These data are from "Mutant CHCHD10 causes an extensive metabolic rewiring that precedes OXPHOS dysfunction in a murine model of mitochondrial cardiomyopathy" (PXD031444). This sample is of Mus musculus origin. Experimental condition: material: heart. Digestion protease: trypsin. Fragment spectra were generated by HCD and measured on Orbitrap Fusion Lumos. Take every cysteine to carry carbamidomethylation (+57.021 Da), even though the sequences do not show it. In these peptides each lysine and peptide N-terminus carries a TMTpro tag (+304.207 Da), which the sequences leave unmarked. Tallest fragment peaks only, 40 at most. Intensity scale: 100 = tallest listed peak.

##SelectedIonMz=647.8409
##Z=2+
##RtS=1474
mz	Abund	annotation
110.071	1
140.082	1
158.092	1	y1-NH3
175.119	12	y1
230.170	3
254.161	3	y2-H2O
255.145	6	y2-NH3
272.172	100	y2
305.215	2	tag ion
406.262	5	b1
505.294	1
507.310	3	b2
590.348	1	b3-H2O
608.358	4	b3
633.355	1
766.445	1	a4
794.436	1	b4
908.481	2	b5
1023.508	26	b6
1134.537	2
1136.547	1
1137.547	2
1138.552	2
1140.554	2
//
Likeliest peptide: TTTWNDPR
ID confidence: 99%
Modifications: only the fixed ones
Molecular formula: C50[13C]7H88N14[15N]2O18
Bond coverage: 7 of 7
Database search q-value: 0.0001
Protein match: BAG family molecular chaperone regulator 3 (Bag3, Q9JLV1)
Taxon: Mus musculus
Measured neutral mass: 1293.667 Da
Residues whose order the peaks leave open: none